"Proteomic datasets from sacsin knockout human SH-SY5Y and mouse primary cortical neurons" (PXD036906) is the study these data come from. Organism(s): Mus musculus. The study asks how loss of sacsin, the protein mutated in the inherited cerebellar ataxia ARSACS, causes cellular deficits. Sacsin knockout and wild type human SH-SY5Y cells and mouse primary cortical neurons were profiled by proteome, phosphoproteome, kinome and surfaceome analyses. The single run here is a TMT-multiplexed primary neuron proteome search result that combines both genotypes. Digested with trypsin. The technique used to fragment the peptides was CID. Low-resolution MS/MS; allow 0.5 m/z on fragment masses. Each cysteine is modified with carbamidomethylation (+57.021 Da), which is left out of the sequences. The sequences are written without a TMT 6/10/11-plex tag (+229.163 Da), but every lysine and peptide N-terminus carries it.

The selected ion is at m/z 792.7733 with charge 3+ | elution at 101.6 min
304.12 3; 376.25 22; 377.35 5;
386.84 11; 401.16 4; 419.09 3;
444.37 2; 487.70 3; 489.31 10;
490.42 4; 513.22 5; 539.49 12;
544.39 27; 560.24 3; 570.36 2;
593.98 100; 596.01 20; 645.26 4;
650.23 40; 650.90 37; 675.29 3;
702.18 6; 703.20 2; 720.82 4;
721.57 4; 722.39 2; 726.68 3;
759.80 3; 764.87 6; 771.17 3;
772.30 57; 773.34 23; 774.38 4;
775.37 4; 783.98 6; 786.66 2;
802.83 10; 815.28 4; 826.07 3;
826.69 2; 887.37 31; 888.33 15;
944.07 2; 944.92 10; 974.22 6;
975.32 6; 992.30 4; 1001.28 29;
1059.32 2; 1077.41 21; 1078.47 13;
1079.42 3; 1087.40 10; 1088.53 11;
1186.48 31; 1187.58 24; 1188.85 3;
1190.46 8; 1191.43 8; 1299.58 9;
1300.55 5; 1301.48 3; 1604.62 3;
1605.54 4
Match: IAVGSDSDLVIW(kyn)DPDALK - fairly confident
Precursor error: -0.4 ppm
Bonds covered: 12 of 17
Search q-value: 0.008
Protein: Dihydropyrimidinase-related protein 3 (Dpysl3, Q62188)
Species: Mus musculus
Fragment ions: b10^2+ at 593.98; y5 or b6 at 772.30; b11^2+ at 650.23; b10 at 1186.48; y6 at 887.37; b17^2+ at 1001.28; b9^2+ at 544.39; b10 isotope at 1187.58; y1 at 376.25; y7 at 1077.41; y8^2+ at 596.01; y6 isotope at 888.33; y7 isotope at 1078.47; y7^2+ at 539.49; y5^2+ or b6^2+ at 386.84; b9 at 1087.40; b16^2+ at 944.92; y12^2+ or b13^2+ at 802.83; y2 at 489.31; b11 at 1299.58; y8 at 1190.46; b8 at 974.22; b11 isotope at 1300.55; y1 isotope at 377.35; b3 at 513.22; y9^2+ at 645.26; y2 isotope at 490.42; y3 at 560.24; y11^2+ at 759.80; y4 at 675.29; b4 at 570.36; p-H2O^3+ at 786.66; y7-H2O at 1059.32